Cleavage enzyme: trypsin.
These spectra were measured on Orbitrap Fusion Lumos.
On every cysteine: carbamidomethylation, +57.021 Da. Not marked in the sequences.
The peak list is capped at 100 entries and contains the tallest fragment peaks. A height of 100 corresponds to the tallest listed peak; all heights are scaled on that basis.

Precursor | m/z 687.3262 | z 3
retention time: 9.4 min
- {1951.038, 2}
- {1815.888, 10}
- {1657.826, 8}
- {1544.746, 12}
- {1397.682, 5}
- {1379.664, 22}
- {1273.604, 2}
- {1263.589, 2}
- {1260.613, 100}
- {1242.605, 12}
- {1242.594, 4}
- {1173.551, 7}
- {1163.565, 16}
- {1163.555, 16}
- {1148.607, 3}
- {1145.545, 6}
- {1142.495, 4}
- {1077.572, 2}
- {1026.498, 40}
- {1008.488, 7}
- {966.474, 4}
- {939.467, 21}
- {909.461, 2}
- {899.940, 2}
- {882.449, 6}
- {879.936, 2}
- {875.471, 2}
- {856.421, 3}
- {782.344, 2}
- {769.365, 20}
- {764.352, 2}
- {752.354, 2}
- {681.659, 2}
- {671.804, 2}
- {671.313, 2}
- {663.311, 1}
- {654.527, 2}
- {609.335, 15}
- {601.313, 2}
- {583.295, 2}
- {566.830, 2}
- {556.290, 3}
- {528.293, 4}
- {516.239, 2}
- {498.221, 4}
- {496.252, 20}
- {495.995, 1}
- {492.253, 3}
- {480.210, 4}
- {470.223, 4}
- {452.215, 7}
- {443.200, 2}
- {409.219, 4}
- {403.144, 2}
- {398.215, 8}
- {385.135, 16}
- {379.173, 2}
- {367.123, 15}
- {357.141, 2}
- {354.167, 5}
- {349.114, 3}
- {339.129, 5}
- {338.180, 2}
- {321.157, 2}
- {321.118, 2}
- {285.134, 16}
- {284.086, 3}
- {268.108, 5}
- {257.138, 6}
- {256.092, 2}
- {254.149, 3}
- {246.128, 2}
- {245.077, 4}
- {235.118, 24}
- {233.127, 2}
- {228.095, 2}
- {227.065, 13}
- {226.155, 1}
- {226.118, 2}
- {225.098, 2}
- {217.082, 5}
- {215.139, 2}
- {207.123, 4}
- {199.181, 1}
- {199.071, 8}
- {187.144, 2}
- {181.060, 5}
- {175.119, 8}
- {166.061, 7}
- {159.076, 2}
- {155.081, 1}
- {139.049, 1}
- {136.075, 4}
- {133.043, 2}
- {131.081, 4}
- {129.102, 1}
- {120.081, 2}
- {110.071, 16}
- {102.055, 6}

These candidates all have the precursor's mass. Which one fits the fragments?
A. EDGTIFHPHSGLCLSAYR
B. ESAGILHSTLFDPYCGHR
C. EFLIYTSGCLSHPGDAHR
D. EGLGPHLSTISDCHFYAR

The peptide is EDGTIFHPHSGLCLSAYR (A).

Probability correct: 99%
Fragment matches: {"a(1)": 102.06, "imm H": 110.07, "imm F": 120.08, "int GT-CO": 131.08, "imm C(cam)": 133.04, "imm Y": 136.08, "int GT": 159.08, "y(1)": 175.12, "int TI-CO": 187.14, "int HP-CO": 207.12, "int TI": 215.14, "a(2)": 217.08, "int HS": 225.10, "b(2)-H2O": 227.07, "int HP": 235.12, "b(2)": 245.08, "int FH-CO": 257.14, "b(3)-H2O": 284.09, "int FH": 285.13, "y(2)-NH3": 321.16, "y(2)": 338.18, "int PHSG": 379.17, "b(4)-H2O": 385.14, "b(4)": 403.14, "y(3)": 409.22, "int PHSGL": 492.25, "y(4)": 496.25, "b(5)-H2O": 498.22, "b(5)": 516.24, "y(5)": 609.34, "parent-NH3+++": 681.66, "y(13)-NH3++": 764.35, "y(6)": 769.37, "b(7)-H2O": 782.34, "y(15)++": 879.94, "y(7)": 882.45, "y(16)-NH3++": 899.94, "y(8)": 939.47, "y(9)-H2O": 1008.49, "y(9)": 1026.50, "y(10)-H2O": 1145.55, "y(10)": 1163.57, "y(11)-H2O": 1242.61, "y(11)": 1260.61, "b(12)-H2O": 1273.60, "y(12)-H2O": 1379.66, "y(12)": 1397.68, "y(13)": 1544.75, "y(14)": 1657.83, "y(16)": 1815.89}